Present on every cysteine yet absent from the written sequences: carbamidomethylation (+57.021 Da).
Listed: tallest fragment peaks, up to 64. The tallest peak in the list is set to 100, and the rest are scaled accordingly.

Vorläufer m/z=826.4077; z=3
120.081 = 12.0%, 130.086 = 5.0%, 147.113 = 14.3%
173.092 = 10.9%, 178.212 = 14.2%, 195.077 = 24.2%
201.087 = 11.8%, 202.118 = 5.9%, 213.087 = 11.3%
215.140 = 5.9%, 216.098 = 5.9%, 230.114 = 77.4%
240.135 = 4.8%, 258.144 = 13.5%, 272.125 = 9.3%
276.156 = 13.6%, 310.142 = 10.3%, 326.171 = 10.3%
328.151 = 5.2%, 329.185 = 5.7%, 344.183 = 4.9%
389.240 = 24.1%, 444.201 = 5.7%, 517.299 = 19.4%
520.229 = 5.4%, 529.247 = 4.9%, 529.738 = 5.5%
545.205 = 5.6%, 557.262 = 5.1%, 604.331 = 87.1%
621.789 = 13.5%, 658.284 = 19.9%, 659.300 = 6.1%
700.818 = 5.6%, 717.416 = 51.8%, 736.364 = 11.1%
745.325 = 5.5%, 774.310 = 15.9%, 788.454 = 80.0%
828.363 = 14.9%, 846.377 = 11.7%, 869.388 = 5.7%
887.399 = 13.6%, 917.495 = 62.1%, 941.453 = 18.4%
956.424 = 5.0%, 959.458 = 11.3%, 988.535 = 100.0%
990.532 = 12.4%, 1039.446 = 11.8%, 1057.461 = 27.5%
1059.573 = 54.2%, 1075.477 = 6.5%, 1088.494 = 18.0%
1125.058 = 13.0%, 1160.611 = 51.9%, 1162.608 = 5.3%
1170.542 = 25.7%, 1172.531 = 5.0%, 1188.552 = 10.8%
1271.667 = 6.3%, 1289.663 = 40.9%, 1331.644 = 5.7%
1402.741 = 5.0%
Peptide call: TQPTEGCLSTLETAAEALSQLEK
Match confidence: 99%
Other candidates: none close
Mods: only the fixed ones | Molecular formula: C103H173N27O41S | Calculated mass: 2476.2003 Da | Error: +0.4 ppm | Intensity explained: 79% | Backbone bonds with an ion: 17 of 22 | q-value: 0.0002 | From protein: tRNA-uridine aminocarboxypropyltransferase (LOC113503481, A0A7E5WKG6) | Protein positions: 166-188 | Organism: Trichoplusia ni | Neutral mass: 2476.201 Da
Marked peaks:
988.535  y9
604.331  y5
788.454  y7
230.114  b2
917.495  y8
1059.573  y10
1160.611  y11
717.416  y6
1289.663  y12
1057.461  b10-H2O
1170.542  b11-H2O
389.240  y3
658.284  internal PTEGCL
517.299  y4
774.310  b7
147.113  y1
276.156  y2
887.399  b8
258.144  y2-H2O
201.087  internal AE
213.087  b2-NH3
173.092  internal TA
1188.552  b11
326.171  internal TLE-H2O
310.142  b3-NH3
272.125  internal AAE
1075.477  b10
1271.667  y12-H2O
216.098  internal SQ
202.118  a2
215.140  internal TL
329.185  internal LSQ
869.388  b8-H2O
545.205  internal PTEGC
328.151  internal PTE
557.262  b5
1402.741  y13
130.086  y1-NH3
956.424  b9-H2O
344.183  internal TLE

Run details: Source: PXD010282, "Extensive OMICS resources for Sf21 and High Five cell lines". The study's record names Spodoptera frugiperda and Trichoplusia ni. The sample: strain: High Five; material: cells; extract: tryptic peptides, high pH reversed-phase prefractionated; method: MaxQuant Andromeda peak list, HCD FTMS. Protease for the digest: trypsin. Fragment peaks have been charge-reduced to 1+ wherever their charge could be determined.